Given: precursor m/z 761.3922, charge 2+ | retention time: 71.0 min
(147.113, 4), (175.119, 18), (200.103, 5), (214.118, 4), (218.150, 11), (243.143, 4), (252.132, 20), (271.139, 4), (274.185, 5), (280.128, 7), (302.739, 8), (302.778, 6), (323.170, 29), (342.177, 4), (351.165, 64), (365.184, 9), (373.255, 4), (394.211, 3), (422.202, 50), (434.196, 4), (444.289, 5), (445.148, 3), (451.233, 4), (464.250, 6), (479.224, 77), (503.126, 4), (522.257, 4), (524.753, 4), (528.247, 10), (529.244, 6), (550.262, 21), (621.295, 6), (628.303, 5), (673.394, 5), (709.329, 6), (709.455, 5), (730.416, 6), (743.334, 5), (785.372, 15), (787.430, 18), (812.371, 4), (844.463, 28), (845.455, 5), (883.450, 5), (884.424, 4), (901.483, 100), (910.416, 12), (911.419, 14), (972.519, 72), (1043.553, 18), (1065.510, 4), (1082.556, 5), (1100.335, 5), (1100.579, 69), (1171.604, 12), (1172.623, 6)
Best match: [-17.0265]-QPAAAGAAGGGGGTAAVVR
Match confidence: 99%
Elemental formula: C63H104N22O22
Calculated monoisotopic mass: 1520.7696 Da
Matched intensity: 77%
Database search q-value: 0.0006
Source protein: microtubule-severing ATPase (CHLRE_16g650151v5, A0A2K3CST1)
Location: 187-205
Taxon: Chlamydomonas reinhardtii
Precursor neutral mass: 1520.770 Da
Peak labels:
175.12 y1
200.10 internal-AAG
214.12 internal-AAA
252.13 a3
271.14 internal-AAAG
274.19 y2
280.13 b3
323.17 a4
351.17 b4
373.26 y3
422.20 b5
444.29 y4
479.22 b6
550.26 b7
621.30 b8
673.39 y7
730.42 y8
787.43 y9
844.46 y10
901.48 y11
972.52 y12
1043.55 y13
1082.56 y14-H2O
1100.58 y14
1171.60 y15

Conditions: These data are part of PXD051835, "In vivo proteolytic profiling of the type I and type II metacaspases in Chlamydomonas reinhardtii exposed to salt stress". The sample derives from Chlamydomonas reinhardtii. Experimental condition: material: cells; extract: N-terminal peptides enriched by strong cation exchange; mix: wild type (light label) and metacaspase mutant (heavy label). Enzyme used for proteolysis: trypsin. Fragmentation by HCD; spectra measured on Q Exactive HF.